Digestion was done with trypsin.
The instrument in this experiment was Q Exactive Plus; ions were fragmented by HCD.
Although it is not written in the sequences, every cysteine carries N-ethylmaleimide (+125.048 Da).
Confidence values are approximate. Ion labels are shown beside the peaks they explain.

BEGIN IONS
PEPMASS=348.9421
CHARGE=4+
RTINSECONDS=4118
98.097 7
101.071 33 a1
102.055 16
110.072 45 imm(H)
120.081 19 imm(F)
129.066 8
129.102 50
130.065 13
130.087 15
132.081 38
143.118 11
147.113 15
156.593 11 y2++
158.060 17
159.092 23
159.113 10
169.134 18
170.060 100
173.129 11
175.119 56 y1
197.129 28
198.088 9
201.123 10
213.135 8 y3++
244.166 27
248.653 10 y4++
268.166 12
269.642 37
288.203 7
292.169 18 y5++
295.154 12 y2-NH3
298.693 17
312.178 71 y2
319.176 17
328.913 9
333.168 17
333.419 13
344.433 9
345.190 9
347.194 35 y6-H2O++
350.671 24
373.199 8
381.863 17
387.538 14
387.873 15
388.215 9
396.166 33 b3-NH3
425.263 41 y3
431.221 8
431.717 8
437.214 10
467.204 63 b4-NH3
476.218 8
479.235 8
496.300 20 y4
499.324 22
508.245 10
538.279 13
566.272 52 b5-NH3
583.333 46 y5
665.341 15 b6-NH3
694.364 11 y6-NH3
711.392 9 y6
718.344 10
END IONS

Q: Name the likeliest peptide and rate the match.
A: QFHAVVQSAIHR
Est. probability: 99%

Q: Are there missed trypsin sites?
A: Zero missed sites.

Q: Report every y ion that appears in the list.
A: y1, y2, y3, y4, y5 and y6.